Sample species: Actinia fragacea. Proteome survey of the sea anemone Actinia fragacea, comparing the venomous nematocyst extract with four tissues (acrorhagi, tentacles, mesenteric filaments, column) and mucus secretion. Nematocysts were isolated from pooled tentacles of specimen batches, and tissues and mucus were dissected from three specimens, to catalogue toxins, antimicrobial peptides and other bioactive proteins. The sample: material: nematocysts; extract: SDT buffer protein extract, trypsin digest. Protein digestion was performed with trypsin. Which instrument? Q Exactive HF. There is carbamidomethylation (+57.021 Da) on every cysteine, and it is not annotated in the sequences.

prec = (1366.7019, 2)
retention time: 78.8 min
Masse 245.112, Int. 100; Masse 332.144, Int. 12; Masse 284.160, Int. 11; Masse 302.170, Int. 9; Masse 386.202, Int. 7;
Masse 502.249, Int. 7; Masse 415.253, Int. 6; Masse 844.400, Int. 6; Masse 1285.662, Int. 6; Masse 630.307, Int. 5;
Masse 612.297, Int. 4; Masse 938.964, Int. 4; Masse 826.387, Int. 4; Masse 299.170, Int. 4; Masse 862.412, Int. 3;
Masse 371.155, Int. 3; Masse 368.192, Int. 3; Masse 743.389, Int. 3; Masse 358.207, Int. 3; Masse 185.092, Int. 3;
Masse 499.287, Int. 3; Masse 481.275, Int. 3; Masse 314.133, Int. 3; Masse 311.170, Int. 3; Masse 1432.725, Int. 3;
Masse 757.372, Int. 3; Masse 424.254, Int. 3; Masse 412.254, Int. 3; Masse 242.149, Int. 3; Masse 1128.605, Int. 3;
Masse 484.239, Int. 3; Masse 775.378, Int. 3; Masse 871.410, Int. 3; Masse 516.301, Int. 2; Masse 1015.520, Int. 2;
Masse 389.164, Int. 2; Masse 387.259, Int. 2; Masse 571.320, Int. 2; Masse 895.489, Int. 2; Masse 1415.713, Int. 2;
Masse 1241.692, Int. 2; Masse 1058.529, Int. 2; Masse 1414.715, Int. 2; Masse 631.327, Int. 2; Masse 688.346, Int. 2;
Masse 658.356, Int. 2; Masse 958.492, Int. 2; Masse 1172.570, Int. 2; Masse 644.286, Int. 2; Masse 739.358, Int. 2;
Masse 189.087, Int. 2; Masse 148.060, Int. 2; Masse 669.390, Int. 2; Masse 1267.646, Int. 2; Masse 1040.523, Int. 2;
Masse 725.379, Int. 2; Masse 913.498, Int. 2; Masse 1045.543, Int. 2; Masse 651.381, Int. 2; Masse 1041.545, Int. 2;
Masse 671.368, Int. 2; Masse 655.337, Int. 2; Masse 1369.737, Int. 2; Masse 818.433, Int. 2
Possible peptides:
1. STLITDGSSPVNLFSTAQGLIGALGSPE - confident, 99%
Error: -0.9 ppm; Share of listed intensity explained: 82%; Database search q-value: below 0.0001; Protein: Major vault protein (LOC116290889, A0A6P8HMK9); Observed mass: 2731.389 Da; Stretches of unproven order: S1-T2, P10-V11, S15-A17, G19-L20, G22-A23
Labelled peaks:
148.06 → y1
245.11 → y2
332.14 → y3
389.16 → y4
502.25 → y5
630.31 → y7
743.39 → y8
913.50 → y10
1041.55 → y11
189.09 → b2
302.17 → b3
415.25 → b4
516.30 → b5
631.33 → b6
688.35 → b7
775.38 → b8
862.41 → b9
1058.53 → b11
1172.57 → b12
1285.66 → b13
1432.73 → b14
314.13 → y3-18
371.16 → y4-18
484.24 → y5-18
612.30 → y7-18
725.38 → y8-18
895.49 → y10-18
284.16 → b3-18
757.37 → b8-18
844.40 → b9-18
1040.52 → b11-18
1267.65 → b13-18
1414.72 → b14-18
387.26 → a4
185.09 → internal SP
242.15 → internal IGA
299.17 → internal QGL
311.17 → internal PVN
412.25 → internal QGLI
424.25 → internal PVNL
571.32 → internal PVNLF
658.36 → internal PVNLFS
1415.71 → b14-18 13C